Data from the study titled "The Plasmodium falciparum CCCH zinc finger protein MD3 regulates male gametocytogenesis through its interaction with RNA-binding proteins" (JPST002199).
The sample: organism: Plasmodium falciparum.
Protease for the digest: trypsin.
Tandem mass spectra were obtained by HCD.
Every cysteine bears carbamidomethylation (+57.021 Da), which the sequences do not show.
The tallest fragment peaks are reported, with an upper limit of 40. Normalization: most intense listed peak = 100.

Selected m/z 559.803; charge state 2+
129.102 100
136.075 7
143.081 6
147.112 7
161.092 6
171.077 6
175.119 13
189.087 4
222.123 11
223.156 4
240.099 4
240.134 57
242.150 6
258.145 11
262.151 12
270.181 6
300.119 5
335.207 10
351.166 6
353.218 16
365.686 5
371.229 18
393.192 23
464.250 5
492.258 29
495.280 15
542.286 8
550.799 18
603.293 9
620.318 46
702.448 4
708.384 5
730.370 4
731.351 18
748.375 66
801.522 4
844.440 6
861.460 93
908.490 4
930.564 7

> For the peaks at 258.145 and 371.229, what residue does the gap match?
The gap equals 113.084 and corresponds to leucine or isoleucine (L/I), which has a residue mass of 113.084.

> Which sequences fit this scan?
EKLQQVMSR (near certain, 99%)

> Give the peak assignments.
y1 at 175.119, y2 at 262.151, y3 at 393.192, y4 at 492.258, y5 at 620.318, y6 at 748.375, y7 at 861.460, y8 2+ at 495.280, b2 at 258.145, b3 at 371.229, y5-NH3 at 603.293, y6-H2O at 730.370, y6-NH3 at 731.351, y6-H2O 2+ at 365.686, y7-NH3 at 844.440, b2-H2O at 240.134, b3-H2O at 353.218, parent-H2O 2+ at 550.799, internal LQ at 242.150

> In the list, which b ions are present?
b2 and b3.